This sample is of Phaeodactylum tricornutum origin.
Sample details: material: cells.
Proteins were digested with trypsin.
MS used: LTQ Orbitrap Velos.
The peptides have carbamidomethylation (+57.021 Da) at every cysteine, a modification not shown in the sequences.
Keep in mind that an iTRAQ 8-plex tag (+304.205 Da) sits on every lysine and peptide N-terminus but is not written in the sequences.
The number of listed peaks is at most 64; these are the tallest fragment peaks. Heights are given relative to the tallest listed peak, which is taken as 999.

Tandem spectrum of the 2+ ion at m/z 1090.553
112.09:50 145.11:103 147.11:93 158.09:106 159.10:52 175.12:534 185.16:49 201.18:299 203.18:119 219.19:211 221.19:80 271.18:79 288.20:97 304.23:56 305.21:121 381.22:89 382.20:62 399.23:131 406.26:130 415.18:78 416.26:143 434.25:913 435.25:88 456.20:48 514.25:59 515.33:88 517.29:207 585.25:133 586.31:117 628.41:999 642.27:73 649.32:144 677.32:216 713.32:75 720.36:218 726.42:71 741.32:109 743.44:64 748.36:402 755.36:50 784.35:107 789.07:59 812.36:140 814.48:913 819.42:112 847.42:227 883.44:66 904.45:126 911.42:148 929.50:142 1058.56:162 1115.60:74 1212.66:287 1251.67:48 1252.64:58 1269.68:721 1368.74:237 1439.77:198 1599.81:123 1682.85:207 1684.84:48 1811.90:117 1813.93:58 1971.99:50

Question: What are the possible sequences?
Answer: EM(ox)CAVGPSVDADLVQLR (prob. 99%)

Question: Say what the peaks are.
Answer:
ion	m/z
y5+	628.41
b1+	434.25
y7+	814.48
y12+	1269.68
y1+	175.12
b4-CH4SO+	748.36
y11+	1212.66
y13+	1368.74
b5-CH4SO+	847.42
b3-CH4SO+	677.32
b2-CH4SO+	517.29
y16-CH4SO+	1682.85
y14+	1439.77
p-CH4SO++	1058.56
b5+	911.42
y3+	416.26
y8+	929.50
b4+	812.36
internal-PSVDAD	585.25
y3-NH3+	399.23
a1+	406.26
b6-CH4SO+	904.45
y15+	1599.81
cleaved tag	305.21
b3+	741.32
y1-NH3+	158.09
y2+	288.20
y4+	515.33
y2-NH3+	271.18
internal-DADL	415.18
a3+	713.32
y10+	1115.60
y6-NH3+	726.42
y6+	743.44
y12-NH3+	1252.64
immonium R-NH3	112.09
y12-H2O+	1251.67

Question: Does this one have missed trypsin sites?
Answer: No, none.

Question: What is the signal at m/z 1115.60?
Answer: Peak at m/z 1115.60, assigned y10+: the last 10 residues (SVDADLVQLR), charge 1+.

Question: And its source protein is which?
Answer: Serine hydroxymethyltransferase (PTTT1_LOCUS3759, A0A8J9SY72), residues 323 to 339.